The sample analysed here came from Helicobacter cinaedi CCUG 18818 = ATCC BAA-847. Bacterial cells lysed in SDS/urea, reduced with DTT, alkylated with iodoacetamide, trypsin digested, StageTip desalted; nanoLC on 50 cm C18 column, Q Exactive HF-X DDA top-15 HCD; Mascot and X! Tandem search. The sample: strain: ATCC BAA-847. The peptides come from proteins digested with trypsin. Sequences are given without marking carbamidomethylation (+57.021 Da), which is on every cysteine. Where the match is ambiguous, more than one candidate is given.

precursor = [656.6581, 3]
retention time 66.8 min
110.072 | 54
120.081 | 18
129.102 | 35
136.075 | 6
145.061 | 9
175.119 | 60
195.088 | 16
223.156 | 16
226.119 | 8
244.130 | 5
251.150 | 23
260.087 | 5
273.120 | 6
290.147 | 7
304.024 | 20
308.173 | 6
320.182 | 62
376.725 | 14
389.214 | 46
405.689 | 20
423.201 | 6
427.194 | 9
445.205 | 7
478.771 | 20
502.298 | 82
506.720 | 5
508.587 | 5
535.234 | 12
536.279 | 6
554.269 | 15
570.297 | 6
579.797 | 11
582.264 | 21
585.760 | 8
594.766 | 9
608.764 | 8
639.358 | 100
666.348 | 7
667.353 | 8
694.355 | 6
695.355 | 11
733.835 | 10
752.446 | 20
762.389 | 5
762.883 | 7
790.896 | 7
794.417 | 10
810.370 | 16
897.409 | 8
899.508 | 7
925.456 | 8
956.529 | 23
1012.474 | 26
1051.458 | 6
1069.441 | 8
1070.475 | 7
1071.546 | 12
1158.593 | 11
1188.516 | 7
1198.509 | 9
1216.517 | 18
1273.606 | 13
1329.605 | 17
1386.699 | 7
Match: SGDKGHLDSN(deam)GFIHIVDR (0.99)
Modified residues: deamidation on N10
Molecular formula: C84H130N26O29
Calculated mass: 1966.9497 Da
Error: +1.4 ppm
Explained intensity: 84%
Backbone bonds with an ion: 16 of 17
Observed mass: 1966.952 Da
Order not fixed by the main ion series: S1-G2
Peak annotations: y5 639.358; y4 502.298; y5 2+ 320.182; y1 175.119; imm(H) 110.072; y3 389.214; y8 956.529; internal HL 251.150; b6 582.264; b8 2+ 405.689; y8 2+ 478.771; y6 752.446; b12 1216.517; imm(F) 120.081; b13 1329.605; internal HL-CO 223.156; b8 810.370; internal GH 195.088; a6 554.269; y6 2+ 376.725; y11 1273.606; b11 2+ 535.234; y9 1071.546; b7 695.355; y10 1158.593; y10 2+ 579.797; b14 2+ 733.835; b5-H2O 427.194; b12-H2O 1198.509; b2 145.061; b11 1069.441; b12 2+ 608.764; a7 667.353; b9 897.409; y2 290.147; b5 445.205; y14 2+ 790.896; y7 899.508; y12 1386.699; y9 2+ 536.279; y2-NH3 273.120; y15 3+ 570.297; b11-H2O 1051.458; internal GHL 308.173; internal GHLD 423.201; internal DK 244.130; y13 2+ 762.389; b10 2+ 506.720; b3 260.087